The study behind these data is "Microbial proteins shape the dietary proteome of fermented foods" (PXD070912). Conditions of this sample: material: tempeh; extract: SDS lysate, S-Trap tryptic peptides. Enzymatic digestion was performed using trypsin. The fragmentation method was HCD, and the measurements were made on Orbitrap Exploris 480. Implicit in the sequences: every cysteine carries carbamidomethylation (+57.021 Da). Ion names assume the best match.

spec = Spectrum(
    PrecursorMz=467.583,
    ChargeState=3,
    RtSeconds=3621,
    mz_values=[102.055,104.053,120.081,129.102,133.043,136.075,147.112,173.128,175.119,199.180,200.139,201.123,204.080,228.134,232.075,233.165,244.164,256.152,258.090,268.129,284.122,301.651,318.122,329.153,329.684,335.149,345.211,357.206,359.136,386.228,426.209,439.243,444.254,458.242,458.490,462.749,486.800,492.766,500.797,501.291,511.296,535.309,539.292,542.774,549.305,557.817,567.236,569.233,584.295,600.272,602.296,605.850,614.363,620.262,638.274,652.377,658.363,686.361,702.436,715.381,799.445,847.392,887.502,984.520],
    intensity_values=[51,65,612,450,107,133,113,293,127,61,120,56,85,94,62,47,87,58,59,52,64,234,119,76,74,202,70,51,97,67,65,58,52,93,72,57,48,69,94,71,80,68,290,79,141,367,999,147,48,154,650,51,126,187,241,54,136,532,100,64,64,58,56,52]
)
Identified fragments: 147.112 (y1) | 244.164 (y2) | 345.211 (y3) | 602.296 (y5) | 301.651 (y5^2+) | 715.381 (y6) | 329.153 (b3) | 426.209 (b4) | 539.292 (b5) | 686.361 (b6) | 799.445 (b7) | 129.102 (y1-H2O) | 511.296 (a5) | 658.363 (a6) | 359.136 (int. PCT) | 120.081 (F immonium) | 133.043 (C(cam) immonium)
Match: GRDPLFLPCTPK
Assignment confidence: very high, 99%
Other contenders: none
Modifications: only the fixed ones
Calculated monoisotopic mass: 1399.7282 Da
Share of listed intensity explained: 40%
Residues the ladder does not order: G1-D3, P8-C9